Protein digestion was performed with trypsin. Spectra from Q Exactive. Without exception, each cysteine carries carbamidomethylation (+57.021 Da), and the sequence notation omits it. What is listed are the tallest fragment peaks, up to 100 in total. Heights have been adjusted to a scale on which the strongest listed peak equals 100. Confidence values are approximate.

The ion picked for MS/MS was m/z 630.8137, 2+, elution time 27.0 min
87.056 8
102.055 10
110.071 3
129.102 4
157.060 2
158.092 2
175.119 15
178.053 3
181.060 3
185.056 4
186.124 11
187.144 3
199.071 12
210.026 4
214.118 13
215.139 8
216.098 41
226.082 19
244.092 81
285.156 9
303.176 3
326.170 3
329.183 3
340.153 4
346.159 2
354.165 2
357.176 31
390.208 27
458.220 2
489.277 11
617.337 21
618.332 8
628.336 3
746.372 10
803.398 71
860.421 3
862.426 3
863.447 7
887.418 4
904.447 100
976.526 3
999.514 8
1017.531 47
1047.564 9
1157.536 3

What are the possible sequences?
NELTGEQVSQR [0.99]

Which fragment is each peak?
- 87.056: a1
- 102.055: imm(E)
- 158.092: y1-NH3
- 175.119: y1
- 187.144: internal LT-CO
- 215.139: internal LT
- 216.098: a2
- 226.082: b2-H2O
- 244.092: b2
- 303.176: y2
- 329.183: a3
- 340.153: b3-NH3
- 357.176: b3
- 390.208: y3
- 458.220: b4
- 489.277: y4
- 617.337: y5
- 746.372: y6
- 803.398: y7
- 887.418: y8-NH3
- 904.447: y8
- 999.514: y9-H2O
- 1017.531: y9

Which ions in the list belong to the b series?
b2, b3 and b4.

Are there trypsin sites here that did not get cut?
None present.

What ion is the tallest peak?
At m/z 904.447 the ion is y8, which denotes the last 8 residues (TGEQVSQR), charge 1+.